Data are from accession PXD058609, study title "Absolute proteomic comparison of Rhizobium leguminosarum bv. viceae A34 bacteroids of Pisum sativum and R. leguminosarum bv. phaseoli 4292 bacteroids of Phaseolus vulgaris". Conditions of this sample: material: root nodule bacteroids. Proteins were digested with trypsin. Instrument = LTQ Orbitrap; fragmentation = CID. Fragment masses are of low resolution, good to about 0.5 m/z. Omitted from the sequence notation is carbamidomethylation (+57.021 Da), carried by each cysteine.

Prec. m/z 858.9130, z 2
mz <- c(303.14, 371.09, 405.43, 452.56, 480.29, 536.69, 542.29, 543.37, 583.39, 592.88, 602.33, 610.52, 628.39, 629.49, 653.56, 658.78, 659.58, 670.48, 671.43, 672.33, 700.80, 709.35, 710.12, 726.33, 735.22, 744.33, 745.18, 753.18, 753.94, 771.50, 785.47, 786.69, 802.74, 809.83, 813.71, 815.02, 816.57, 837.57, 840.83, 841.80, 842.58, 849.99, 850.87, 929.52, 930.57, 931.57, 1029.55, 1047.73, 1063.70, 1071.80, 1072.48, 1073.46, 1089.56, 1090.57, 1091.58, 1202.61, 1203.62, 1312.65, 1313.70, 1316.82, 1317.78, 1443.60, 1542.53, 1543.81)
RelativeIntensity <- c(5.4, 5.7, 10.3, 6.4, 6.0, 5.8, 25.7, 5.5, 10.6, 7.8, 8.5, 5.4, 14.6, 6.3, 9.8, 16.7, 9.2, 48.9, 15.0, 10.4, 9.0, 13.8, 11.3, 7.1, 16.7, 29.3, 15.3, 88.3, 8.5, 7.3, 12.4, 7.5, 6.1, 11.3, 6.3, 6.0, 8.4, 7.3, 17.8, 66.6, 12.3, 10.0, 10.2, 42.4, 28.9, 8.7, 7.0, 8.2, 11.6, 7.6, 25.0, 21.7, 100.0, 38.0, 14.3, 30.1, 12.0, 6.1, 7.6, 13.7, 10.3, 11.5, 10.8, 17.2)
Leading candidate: VISTNICGSDQHMVR (0.99)
Mods: only the fixed ones
Theoretical neutral mass: 1715.8083 Da
Error: +1.8 ppm
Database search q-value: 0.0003
Source protein: Formaldehyde dehydrogenase, glutathione-independent (fdhA, A0A8I2KJY1)
Position in protein: 41-55
Protein's organism: Rhizobium leguminosarum
Peak identities:
| m/z | ion |
|---|---|
| 405.43 | y3 |
| 542.29 | y4 |
| 670.48 | y5 |
| 785.47 | y6 |
| 929.52 | y8 |
| 1089.56 | y9 |
| 1202.61 | y10 |
| 1316.82 | y11 |
| 709.35 | y12++ |
| 753.18 | y13++ |
| 628.39 | b6 |
| 1312.65 | b12 |
| 1443.60 | b13 |
| 1072.48 | y9-NH3 |
| 592.88 | y10-H2O++ |
| 610.52 | b6-H2O |
| 771.50 | b7-NH3 |
| 1029.55 | b10-H2O |
| 849.99 | p-H2O++ |
| 543.37 | y4 M+1 |
| 629.49 | b6 M+1 |
| 671.43 | y5 M+1 |
| 930.57 | y8 M+1 |
| 1090.57 | y9 M+1 |
| 1203.62 | y10 M+1 |
| 1317.78 | y11 M+1 |